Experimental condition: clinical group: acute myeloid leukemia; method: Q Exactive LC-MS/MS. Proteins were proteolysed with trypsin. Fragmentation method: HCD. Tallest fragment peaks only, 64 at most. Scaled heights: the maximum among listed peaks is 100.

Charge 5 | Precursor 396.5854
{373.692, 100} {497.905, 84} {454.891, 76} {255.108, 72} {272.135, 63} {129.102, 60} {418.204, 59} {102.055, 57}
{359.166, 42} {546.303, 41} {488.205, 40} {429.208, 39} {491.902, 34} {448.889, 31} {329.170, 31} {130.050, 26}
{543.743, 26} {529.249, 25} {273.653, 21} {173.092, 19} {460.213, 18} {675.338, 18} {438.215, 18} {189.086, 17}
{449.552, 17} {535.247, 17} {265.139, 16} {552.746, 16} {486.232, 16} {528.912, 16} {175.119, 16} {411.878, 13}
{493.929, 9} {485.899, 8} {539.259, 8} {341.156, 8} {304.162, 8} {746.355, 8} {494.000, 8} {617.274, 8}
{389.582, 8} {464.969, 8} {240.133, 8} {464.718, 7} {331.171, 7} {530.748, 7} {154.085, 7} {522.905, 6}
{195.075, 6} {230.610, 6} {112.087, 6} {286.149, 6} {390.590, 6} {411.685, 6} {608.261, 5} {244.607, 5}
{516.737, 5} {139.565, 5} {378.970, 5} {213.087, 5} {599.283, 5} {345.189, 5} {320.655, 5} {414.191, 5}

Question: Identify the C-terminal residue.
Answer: Arginine [R].

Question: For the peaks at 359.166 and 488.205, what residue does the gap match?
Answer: A gap of 129.039 fits glutamate (E), residue mass 129.043.

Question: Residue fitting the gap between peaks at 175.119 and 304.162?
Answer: The two peaks differ by 129.043; this matches glutamate (E), residue mass 129.043.

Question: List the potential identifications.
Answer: DRSEEERTTEAEKNER, high

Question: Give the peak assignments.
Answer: [(373.69, "y6^2"), (497.91, "y12^3"), (454.89, "y11^3"), (255.11, "b2-17"), (272.14, "b2"), (418.20, "y3"), (102.06, "Imm-E"), (359.17, "b3"), (546.30, "y4"), (488.21, "b4"), (429.21, "y7-18^2"), (329.17, "y5-18^2"), (543.74, "b9-18^2"), (273.65, "y4^2"), (460.21, "a4"), (675.34, "y5"), (438.22, "y7^2"), (265.14, "y4-17^2"), (552.75, "b9^2"), (175.12, "y1"), (411.88, "y10^3"), (539.26, "y9^2"), (341.16, "b3-18"), (304.16, "y2"), (746.36, "y12^2"), (617.27, "b10^2"), (331.17, "a3"), (530.75, "y9-17^2"), (112.09, "Imm-R-17"), (286.15, "y2-18"), (608.26, "b10-18^2"), (244.61, "b4^2")]